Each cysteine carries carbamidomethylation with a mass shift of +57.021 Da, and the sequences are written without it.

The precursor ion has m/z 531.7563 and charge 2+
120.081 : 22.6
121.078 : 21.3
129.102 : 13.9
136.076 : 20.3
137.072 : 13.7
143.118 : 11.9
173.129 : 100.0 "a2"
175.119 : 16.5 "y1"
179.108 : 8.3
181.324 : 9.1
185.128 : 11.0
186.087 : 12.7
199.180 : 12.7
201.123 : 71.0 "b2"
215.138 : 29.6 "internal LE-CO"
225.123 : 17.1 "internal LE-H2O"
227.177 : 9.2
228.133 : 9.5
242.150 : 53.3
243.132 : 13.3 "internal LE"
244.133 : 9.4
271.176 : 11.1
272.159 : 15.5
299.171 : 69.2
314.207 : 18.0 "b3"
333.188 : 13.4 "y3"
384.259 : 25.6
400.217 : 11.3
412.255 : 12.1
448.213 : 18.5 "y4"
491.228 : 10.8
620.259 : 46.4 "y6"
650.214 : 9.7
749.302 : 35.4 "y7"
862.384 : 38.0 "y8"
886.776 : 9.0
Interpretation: SLLEGDDTGR, probability 0.99
Mods: none; Chemical formula: C42H71N13O19; Calculated monoisotopic mass: 1061.4989 Da; Mass error: -0.8 ppm; Matched intensity: 50%; Protein match: Strictosidine synthase conserved region domain-containing protein (LOC112280467, A9S814); Cleavage: one end was not made by the enzyme; Order not fixed by the main ion series: S1-L2, G5-D6, T8-G9

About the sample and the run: Sample from Physcomitrium patens. The sample: material: protonema; treatment: low light; mixed genotypes: wild type background (plastid roGFP2 sensor line) and gr1 knockout. Protein cleavage by trypsin. Instrument: Q Exactive (fragmentation by HCD).